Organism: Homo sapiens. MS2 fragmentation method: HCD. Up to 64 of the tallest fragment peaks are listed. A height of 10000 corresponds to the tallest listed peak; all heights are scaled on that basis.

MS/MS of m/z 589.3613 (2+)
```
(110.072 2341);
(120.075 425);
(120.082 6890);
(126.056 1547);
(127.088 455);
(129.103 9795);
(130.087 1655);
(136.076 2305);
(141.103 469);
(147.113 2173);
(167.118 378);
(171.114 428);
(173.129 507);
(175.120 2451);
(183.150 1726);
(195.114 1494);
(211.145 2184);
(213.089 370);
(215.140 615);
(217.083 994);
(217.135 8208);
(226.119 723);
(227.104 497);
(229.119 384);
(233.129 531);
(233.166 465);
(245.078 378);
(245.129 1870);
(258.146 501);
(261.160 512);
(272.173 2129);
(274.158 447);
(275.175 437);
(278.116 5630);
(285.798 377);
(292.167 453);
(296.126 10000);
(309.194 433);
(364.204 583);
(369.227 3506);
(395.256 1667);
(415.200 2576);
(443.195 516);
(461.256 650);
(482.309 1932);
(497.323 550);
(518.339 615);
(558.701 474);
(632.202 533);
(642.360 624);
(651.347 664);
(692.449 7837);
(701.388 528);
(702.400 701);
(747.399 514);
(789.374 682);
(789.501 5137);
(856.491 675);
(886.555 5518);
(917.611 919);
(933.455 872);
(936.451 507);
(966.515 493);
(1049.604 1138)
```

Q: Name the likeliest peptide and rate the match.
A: KYPPPLIPPR (confident, 99%)

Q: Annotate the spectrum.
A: 136.076 imm(Y), 175.120 y1, 272.173 y2, 274.158 b2-H2O, 292.167 b2, 369.227 y3, 395.256 y7^2, 482.309 y4, 518.339 PPPLI internal, 692.449 y6, 789.501 y7, 886.555 y8